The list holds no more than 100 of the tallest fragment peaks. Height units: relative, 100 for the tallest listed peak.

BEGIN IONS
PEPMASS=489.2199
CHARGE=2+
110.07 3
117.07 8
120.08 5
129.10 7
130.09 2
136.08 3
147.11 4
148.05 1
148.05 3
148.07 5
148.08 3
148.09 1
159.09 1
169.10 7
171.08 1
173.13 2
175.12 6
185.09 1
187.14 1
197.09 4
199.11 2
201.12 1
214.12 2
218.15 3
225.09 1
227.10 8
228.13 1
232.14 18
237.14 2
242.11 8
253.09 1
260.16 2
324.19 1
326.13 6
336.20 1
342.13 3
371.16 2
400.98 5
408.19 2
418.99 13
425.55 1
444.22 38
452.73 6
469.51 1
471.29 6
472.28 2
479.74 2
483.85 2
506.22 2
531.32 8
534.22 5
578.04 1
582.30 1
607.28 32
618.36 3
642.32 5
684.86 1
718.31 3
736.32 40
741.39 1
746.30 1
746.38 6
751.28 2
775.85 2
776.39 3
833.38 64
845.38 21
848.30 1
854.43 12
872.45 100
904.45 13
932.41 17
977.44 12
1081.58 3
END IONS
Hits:
1. [Carbamidomethyl]-SPEYPDGR | 0.85
PTMs: carbamidomethylation on the N-terminus; Formula: C41H60N12O16; Calculated monoisotopic mass: 976.4250 Da; Precursor mass error: +0.2 ppm; Explained intensity: 45%; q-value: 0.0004; Protein's organism: Mus musculus; Precursor neutral mass: 976.425 Da
Annotated peaks: y7 833.38, y6 736.32, y4 444.22, y5 607.28, y2 232.14, precursor 977.44, internal PE 227.10, b2 242.11, a1 117.07, y1 175.12, b4 534.22, immonium Y 136.08, y6-H2O 718.31, a2 214.12, a4 506.22, b3 371.16, internal PE-CO 199.11, y7-H2O++ 408.19, b6 746.30

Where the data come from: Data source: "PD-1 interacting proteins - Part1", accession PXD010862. Sample: Mus musculus. Experimental condition: material: CD4+ effector T cells; extract: Strep-Tactin affinity purification of PD-1 complexes. Digestion protease: trypsin. Acquisition was done on Orbitrap Fusion Lumos. Processing: isotope clusters collapsed and converted to charge 1; other peaks left as measured.